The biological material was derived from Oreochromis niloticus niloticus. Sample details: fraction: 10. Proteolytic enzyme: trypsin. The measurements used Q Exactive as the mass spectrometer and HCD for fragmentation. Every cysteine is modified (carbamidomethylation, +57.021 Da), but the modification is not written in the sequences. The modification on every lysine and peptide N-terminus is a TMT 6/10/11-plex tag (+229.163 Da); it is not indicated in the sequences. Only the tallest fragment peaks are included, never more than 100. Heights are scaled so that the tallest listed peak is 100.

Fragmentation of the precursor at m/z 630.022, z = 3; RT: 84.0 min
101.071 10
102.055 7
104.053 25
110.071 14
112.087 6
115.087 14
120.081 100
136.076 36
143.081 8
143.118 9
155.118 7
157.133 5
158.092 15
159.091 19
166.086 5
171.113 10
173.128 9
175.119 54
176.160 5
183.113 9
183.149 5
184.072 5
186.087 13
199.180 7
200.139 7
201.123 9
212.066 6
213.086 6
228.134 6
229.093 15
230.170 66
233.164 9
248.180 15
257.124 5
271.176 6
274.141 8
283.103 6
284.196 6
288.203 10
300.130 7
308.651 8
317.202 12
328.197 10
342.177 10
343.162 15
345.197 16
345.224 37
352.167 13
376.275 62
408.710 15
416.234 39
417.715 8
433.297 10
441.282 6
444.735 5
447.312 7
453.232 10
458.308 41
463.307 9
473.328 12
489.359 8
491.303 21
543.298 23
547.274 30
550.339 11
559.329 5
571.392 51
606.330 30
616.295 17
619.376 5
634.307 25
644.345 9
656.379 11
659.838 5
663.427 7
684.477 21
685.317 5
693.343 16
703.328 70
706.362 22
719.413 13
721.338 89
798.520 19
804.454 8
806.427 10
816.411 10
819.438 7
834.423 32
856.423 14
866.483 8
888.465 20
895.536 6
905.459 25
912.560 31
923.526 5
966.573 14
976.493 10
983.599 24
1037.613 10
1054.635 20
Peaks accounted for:
175.119,y1
288.203,y2
345.224,y3
458.308,y4
571.392,y5
684.477,y6
798.520,y7
912.560,y8
983.599,y9
1054.635,y10
345.197,b1
416.234,b2
547.274,b3
634.307,b4
721.338,b5
834.423,b6
905.459,b7
976.493,b8
158.092,y1-17
271.176,y2-17
328.197,y3-17
441.282,y4-17
895.536,y8-17
966.573,y9-17
1037.613,y10-17
616.295,b4-18
703.328,b5-18
816.411,b6-18
317.202,a1
693.343,a5
806.427,a6
115.087,internal AA-28
143.081,internal AA
143.118,internal LG-28
171.113,internal LG
173.128,internal SL-28
183.113,internal SL-18
186.087,internal AN
200.139,internal NL-28
201.123,internal SL
228.134,internal NL
229.093,internal NN
257.124,internal AAN
284.196,internal LLG
300.130,internal ANN
342.177,internal NNL
104.053,imm. M
112.087,imm. R-17
230.170,intact tag
ID: DAMSSLAANNLLLGLR
Confidence: 0.99
Other candidates: -
Molecular formula: C78[13C]4H143N22[15N]O25S; Theoretical neutral mass: 1887.0451 Da; Matched intensity: 59%; Protein match: Glyoxylate reductase/hydroxypyruvate reductase (grhprb, I3JQS5); Protein positions: 334-349; Protein's organism: Oreochromis niloticus; Order taken from the database: none